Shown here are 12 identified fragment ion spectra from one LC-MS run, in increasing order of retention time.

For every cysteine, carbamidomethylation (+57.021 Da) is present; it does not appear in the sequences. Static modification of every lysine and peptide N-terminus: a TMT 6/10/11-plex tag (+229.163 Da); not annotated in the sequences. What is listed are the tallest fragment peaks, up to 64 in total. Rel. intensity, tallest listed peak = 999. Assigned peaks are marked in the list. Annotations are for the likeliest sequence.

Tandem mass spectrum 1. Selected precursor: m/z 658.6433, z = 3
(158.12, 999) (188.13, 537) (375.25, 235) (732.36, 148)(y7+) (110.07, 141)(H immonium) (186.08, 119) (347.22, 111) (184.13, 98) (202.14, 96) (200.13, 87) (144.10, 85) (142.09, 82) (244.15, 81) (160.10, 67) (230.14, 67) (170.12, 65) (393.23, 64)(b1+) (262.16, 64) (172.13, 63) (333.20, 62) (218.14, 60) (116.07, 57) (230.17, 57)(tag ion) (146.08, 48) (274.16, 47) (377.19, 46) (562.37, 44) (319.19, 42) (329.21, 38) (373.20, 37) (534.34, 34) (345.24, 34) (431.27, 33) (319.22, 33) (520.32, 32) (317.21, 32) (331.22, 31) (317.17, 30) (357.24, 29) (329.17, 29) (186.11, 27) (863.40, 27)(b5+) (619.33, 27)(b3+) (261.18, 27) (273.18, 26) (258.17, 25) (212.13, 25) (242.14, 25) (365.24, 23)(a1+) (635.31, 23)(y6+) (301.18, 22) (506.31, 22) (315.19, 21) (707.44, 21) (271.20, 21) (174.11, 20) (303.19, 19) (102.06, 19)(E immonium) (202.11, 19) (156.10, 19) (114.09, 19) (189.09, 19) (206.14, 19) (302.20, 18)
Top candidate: YPEEDNQHPSSAQSR
Probability correct: 0.90
Also possible: none
Chemical formula: C79[13C]4H125N24[15N]O31
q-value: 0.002
Protein match: Ras-related protein Rab-28 (Rab28, A0A0J9YV85)
Organism: Mus musculus
Residues whose order the peaks leave open: P2-E3, E4-D5, N6-H8, S10-R15

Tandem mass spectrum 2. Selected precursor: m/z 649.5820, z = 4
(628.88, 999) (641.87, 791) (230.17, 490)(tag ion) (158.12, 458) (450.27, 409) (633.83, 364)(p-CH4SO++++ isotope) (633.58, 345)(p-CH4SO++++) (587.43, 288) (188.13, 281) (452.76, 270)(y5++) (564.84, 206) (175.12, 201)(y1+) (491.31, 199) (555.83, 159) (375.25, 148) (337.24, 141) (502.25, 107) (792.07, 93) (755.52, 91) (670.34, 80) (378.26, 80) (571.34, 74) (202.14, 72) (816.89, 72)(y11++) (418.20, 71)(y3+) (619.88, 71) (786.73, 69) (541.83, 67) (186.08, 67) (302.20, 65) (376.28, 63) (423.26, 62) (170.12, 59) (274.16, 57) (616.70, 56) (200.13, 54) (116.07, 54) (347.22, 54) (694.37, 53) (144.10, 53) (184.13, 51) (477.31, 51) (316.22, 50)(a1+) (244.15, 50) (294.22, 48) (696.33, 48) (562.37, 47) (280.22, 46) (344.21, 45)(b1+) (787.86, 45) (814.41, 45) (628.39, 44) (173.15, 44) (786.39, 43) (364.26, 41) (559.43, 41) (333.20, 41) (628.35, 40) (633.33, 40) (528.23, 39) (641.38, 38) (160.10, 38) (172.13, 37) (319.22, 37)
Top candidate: NKM(ox)DLENCPDKENER
Probability correct: 0.90
Also possible: none
Chemical formula: C98[13C]12H182N27[15N]3O37S2
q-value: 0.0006
Protein match: LIM and calponin homology domains-containing protein 1 (Limch1, Q3UH68)
Organism: Mus musculus
Residues whose order the peaks leave open: K2-D4, L5-D10, K11-E12, N13-E14

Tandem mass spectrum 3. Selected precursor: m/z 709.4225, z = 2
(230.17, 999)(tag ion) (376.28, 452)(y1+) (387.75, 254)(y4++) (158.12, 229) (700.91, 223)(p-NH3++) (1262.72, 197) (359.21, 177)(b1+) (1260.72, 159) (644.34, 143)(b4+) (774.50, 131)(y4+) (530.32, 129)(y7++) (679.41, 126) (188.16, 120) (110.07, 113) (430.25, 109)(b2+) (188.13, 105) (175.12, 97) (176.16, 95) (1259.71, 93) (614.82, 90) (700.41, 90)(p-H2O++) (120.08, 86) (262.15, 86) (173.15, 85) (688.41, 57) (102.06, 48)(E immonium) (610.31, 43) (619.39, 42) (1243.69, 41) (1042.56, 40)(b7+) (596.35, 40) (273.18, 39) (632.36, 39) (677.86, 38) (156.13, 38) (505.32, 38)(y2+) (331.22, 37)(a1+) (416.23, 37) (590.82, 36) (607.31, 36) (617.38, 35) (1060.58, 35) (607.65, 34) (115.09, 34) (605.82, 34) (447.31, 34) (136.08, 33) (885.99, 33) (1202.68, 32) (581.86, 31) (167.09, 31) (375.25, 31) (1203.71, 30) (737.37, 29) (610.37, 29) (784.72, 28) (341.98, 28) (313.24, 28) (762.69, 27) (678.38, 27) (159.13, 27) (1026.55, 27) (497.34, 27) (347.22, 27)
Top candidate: EAVDRLEK
Probability correct: 0.90
Also possible: none
Chemical formula: C56[13C]8H110N14[15N]2O19
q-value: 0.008
Protein match: Glutamyl-tRNA(Gln) amidotransferase subunit C, mitochondrial (Gatc, Q8CBY0)
Organism: Mus musculus
Residues whose order the peaks leave open: V3-D4, R5-L6

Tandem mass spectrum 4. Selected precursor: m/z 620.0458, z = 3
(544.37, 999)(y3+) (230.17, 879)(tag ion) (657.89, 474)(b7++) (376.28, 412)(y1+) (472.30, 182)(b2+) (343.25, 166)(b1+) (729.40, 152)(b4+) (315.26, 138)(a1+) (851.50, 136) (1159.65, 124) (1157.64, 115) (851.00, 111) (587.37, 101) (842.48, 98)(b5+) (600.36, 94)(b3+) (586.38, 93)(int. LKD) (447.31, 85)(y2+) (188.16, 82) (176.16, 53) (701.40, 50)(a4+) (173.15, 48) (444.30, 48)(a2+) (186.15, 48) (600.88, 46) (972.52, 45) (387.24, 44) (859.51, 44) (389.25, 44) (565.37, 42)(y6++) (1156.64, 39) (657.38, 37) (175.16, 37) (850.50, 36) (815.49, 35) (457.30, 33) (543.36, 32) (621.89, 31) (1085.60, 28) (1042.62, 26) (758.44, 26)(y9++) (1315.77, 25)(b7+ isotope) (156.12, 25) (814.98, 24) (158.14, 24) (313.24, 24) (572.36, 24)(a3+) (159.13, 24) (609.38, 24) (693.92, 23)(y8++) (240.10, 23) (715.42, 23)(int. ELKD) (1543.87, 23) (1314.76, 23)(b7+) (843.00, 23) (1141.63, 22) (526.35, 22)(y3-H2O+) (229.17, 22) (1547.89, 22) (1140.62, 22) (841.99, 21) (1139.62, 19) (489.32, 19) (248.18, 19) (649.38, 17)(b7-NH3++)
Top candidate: LEQELKDPAK
Probability correct: 0.99
Also possible: none
Chemical formula: C75[13C]12H147N16[15N]3O24
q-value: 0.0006
Protein match: DCN1-like protein 2 (Dcun1d2, Q8BZJ7)
Organism: Mus musculus
Residues whose order the peaks leave open: K6-D7

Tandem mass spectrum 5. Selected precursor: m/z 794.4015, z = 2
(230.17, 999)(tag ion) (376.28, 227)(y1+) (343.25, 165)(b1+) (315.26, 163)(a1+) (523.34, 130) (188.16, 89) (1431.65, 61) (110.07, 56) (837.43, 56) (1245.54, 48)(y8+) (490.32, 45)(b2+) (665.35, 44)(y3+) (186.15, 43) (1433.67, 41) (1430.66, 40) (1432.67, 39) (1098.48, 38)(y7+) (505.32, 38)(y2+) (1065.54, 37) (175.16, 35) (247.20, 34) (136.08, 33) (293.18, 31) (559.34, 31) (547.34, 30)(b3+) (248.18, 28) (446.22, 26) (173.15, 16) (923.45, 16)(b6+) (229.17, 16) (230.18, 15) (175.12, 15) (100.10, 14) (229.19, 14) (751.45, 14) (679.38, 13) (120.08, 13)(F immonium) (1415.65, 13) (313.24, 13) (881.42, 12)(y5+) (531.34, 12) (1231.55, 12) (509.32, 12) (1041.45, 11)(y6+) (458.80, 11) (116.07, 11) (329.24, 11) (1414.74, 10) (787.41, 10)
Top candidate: IFGCSECEK
Probability correct: 0.99
Also possible: none
Chemical formula: C62[13C]8H112N14[15N]2O21S2
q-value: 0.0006
Protein match: Flt3-interacting zinc finger protein 1 (Fiz1, Q9WTJ4)
Organism: Mus musculus
Residues whose order the peaks leave open: S5-E6

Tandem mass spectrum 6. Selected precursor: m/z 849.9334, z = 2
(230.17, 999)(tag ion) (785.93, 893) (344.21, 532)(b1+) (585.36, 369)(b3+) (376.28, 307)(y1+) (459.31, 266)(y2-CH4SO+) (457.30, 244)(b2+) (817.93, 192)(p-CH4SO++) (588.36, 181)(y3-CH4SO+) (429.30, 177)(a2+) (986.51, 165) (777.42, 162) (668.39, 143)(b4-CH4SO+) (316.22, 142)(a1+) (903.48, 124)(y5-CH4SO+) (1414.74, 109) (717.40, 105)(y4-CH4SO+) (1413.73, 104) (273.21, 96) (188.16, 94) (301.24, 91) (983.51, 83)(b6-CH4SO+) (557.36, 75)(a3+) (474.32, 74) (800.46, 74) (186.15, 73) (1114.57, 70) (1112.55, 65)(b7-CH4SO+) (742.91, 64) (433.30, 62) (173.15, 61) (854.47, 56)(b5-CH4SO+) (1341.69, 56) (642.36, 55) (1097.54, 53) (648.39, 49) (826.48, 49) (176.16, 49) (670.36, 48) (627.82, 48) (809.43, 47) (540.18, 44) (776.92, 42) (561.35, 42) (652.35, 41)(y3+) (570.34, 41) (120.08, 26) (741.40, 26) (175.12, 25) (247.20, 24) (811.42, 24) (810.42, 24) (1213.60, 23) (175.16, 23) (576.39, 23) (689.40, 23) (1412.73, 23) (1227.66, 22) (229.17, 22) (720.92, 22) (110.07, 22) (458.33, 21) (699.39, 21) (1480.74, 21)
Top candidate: NLQM(ox)WEEM(ox)K
Probability correct: 0.99
Also possible: none
Chemical formula: C68[13C]8H121N15[15N]2O22S2
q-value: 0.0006
Protein match: Bifunctional glutamate/proline--tRNA ligase (Eprs1, Q8CGC7)
Organism: Mus musculus
Residues whose order the peaks leave open: M4-E6, E7-M8

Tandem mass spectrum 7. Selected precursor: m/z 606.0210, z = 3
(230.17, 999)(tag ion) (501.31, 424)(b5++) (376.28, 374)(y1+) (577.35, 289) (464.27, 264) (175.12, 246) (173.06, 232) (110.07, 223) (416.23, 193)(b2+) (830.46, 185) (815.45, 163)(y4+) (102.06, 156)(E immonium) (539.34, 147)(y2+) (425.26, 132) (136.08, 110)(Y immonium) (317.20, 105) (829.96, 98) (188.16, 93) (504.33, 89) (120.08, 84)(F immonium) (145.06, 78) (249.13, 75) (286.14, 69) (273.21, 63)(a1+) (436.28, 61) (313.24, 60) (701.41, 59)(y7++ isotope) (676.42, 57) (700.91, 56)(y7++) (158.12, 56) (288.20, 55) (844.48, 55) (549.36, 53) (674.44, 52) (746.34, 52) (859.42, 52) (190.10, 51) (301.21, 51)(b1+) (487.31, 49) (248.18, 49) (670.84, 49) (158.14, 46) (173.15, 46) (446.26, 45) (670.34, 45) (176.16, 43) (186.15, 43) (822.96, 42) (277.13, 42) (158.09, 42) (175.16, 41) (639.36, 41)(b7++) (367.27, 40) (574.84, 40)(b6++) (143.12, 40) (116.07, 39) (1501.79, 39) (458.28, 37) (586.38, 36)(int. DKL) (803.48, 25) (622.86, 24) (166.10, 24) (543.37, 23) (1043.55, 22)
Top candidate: ADKLDFEYK
Probability correct: 0.99
Also possible: none
Chemical formula: C76[13C]12H137N14[15N]3O23
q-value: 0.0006
Protein match: Protein Hook homolog 3 (Hook3, Q8BUK6)
Organism: Mus musculus
Residues whose order the peaks leave open: K3-D5

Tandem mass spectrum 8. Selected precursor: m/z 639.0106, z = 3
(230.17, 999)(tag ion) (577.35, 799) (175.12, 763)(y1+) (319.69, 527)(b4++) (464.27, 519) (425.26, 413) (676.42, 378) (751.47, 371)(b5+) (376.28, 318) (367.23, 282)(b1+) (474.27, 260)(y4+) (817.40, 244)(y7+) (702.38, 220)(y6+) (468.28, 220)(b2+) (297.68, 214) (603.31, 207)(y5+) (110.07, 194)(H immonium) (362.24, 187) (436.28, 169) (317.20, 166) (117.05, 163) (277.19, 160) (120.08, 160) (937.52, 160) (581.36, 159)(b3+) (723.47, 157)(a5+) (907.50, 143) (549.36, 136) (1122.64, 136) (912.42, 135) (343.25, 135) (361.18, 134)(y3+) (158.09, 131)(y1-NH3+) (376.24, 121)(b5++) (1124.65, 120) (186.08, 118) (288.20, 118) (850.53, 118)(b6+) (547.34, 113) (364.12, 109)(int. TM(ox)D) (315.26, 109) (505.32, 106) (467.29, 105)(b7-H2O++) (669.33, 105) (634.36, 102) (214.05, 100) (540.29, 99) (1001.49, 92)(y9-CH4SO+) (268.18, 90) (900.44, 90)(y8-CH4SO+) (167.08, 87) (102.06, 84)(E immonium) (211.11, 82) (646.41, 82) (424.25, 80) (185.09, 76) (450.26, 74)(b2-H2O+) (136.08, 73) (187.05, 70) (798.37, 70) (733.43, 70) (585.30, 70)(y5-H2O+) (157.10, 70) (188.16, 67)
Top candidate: HTLGLVTM(ox)DVELADR
Probability correct: 0.99
Also possible: none
Chemical formula: C79[13C]4H140N21[15N]O27S
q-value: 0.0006
Protein match: Anaphase-promoting complex subunit 2 (Anapc2, Q8BZQ7)
Organism: Mus musculus
Residues whose order the peaks leave open: T7-M8, A13-D14

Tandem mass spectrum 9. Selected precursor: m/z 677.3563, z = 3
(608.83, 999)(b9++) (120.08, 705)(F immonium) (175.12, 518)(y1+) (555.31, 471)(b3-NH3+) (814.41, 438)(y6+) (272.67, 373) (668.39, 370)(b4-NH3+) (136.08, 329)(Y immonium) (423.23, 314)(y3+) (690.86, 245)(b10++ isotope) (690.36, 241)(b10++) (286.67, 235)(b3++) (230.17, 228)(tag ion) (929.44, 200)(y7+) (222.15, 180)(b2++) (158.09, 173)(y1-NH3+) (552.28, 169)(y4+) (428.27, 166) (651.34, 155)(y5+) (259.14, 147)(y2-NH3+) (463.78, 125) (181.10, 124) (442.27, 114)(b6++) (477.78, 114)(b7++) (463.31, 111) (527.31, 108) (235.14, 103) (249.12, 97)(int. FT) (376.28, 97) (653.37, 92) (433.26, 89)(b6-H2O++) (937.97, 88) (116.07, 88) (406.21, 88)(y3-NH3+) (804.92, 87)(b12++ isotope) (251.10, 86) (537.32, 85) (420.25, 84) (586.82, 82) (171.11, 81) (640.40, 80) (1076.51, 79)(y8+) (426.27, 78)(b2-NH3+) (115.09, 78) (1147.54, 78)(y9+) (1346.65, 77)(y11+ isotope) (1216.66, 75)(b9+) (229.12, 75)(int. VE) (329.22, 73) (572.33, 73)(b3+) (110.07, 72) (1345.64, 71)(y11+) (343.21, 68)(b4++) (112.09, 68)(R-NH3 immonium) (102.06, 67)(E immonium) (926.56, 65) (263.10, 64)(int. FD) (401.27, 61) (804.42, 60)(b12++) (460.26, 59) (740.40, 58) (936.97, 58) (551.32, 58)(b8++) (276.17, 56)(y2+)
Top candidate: GRELPTAFDYVEFTR
Probability correct: 0.99
Also possible: none
Chemical formula: C90[13C]4H141N22[15N]O27
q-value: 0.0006
Protein match: Spectrin alpha chain, non-erythrocytic 1 (Sptan1, P16546)
Organism: Mus musculus
Residues whose order the peaks leave open: G1-R2, P5-T6

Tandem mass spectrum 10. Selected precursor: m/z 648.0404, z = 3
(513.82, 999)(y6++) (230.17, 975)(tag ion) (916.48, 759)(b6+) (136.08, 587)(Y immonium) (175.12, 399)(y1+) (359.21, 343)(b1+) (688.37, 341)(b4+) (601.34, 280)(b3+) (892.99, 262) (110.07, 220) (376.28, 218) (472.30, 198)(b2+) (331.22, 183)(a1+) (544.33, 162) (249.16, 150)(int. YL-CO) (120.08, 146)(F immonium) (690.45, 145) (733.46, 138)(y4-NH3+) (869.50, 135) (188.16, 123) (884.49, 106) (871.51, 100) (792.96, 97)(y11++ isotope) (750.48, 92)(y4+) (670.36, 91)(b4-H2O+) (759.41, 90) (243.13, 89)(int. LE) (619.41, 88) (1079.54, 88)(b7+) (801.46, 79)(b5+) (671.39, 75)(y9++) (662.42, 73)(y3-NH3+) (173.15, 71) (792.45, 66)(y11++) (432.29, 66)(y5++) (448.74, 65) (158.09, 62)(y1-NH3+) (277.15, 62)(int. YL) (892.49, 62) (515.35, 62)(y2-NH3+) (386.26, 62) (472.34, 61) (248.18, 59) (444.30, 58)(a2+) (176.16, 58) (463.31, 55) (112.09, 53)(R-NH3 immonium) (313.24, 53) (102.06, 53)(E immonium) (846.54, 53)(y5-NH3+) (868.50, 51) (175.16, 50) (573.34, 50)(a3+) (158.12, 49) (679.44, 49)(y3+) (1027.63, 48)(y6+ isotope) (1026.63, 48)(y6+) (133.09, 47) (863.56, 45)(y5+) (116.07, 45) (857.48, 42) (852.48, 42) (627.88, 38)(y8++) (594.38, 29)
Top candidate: ELESLDYLAFKR
Probability correct: 0.99
Also possible: none
Chemical formula: C84[13C]8H146N18[15N]2O25
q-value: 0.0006
Protein match: Catenin alpha-3 (Ctnna3, Q65CL1)
Organism: Mus musculus
Residues whose order the peaks leave open: F10-K11

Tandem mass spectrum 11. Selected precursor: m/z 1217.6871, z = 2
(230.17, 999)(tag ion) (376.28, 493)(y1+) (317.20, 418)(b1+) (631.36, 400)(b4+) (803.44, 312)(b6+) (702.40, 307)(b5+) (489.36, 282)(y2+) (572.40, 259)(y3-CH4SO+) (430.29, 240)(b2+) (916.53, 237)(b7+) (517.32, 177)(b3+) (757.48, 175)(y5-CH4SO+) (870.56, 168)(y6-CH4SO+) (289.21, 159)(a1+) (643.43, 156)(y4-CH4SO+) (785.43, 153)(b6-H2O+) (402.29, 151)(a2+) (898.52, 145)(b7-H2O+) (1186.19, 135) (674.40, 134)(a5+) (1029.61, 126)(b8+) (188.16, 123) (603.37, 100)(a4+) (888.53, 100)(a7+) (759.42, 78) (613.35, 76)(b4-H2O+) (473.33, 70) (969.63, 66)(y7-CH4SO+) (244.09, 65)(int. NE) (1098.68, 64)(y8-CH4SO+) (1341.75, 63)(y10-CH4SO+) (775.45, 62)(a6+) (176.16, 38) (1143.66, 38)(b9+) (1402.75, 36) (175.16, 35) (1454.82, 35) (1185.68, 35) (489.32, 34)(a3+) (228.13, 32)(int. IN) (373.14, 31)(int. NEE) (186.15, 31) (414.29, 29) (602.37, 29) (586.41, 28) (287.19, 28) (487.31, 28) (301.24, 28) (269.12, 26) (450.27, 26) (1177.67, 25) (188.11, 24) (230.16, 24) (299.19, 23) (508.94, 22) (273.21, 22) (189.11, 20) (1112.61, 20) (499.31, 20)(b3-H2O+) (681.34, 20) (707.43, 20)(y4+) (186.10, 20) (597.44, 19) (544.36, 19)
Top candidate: SLSNATIINEEVLNAM(ox)LK
Probability correct: 0.99
Also possible: none
Chemical formula: C100[13C]8H186N24[15N]2O34S
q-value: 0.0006
Residues whose order the peaks leave open: E10-N14, A15-M16

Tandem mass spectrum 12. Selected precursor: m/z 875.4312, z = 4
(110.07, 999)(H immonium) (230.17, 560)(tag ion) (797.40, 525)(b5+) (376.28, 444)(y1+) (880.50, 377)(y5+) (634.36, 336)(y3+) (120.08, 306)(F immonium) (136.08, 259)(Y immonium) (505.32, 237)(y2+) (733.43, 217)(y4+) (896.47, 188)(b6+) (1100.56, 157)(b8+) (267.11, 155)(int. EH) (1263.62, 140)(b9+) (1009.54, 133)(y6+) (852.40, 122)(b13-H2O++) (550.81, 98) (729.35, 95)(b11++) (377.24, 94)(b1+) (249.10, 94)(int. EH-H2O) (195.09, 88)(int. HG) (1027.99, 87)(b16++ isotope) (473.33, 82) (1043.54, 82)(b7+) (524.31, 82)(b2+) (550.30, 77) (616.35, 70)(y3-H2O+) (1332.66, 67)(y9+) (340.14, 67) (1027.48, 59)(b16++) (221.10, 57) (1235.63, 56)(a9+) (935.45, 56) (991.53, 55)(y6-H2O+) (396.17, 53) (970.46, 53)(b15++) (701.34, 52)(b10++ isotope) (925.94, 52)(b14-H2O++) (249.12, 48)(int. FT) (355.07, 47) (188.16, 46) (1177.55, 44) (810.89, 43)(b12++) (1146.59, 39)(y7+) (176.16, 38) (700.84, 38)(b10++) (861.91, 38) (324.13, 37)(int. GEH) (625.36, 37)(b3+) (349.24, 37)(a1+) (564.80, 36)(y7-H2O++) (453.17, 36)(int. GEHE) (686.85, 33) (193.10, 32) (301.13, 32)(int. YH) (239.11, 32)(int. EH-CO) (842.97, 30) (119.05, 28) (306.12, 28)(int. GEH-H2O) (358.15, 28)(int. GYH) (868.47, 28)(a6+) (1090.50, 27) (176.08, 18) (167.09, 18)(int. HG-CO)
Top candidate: FFTGDVFGYHGYTFANLGEHEFVEEK
Probability correct: 0.99
Also possible: none
Chemical formula: C160[13C]8H230N34[15N]2O46
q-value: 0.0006
Protein match: SUMO-activating enzyme subunit 1 (Sae1, Q9R1T2)
Organism: Mus musculus
Residues whose order the peaks leave open: G4-D5, T13-A15, G18-E19

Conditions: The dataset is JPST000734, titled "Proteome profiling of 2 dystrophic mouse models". The material is from Mus musculus. The sample: strain: C57BL/6 background; material: tibialis anterior muscle; health: mixed: healthy and Duchenne muscular dystrophy models; multiplexed genotypes: wild type, mdx, mdx52 (3 mice each); fraction: IEF fraction 58. Digestion protease: trypsin. The spectra come from Q Exactive, and fragmentation was by HCD.